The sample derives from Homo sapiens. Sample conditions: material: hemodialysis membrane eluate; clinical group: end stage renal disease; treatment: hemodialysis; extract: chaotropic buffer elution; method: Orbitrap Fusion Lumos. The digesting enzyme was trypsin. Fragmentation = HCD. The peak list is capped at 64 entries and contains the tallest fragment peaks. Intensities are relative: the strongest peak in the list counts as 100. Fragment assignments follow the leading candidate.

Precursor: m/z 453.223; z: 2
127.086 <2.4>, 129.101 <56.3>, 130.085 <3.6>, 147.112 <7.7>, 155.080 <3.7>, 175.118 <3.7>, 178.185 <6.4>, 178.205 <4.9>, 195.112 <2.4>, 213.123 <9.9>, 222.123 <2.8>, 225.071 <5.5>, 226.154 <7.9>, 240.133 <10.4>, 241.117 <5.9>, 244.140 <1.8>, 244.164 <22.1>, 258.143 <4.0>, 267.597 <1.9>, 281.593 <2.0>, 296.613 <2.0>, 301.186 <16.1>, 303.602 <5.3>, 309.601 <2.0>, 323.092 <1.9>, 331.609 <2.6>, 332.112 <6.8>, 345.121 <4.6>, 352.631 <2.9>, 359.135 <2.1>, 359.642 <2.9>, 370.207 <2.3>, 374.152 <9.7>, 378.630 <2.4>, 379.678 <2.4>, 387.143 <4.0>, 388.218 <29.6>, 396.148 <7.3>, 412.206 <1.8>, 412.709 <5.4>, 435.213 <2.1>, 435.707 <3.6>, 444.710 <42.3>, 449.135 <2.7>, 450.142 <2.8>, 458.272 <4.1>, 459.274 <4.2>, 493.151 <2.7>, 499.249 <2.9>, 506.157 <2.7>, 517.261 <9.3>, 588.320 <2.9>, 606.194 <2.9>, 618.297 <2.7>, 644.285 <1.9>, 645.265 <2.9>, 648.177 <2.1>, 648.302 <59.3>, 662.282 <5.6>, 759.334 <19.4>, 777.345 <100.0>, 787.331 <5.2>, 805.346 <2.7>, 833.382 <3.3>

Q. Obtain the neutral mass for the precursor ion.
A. The neutral mass is 904.431 Da, from (m/z − 1.00728) × 2.

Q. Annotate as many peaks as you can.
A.
ion	m/z
y1+ +K	147.112
y2+ +P	244.164
y3+ +G	301.186
y4+ +S	388.218
y5+ +E	517.261
y6+ +M	648.302
y7+ +E	777.345
b2+ +KE	258.143
b6+	662.282
b7+ +P	759.334
y1-H2O+	129.101
y1-NH3+	130.085
y2-H2O+	226.154
y4-H2O+	370.207
y5-H2O+	499.249
b2-H2O+	240.133
b2-NH3+	241.117
precursor-NH3++	444.710
internal GP-CO	127.086
internal GP	155.080

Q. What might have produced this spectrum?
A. KEMESGPK
ID confidence: 0.99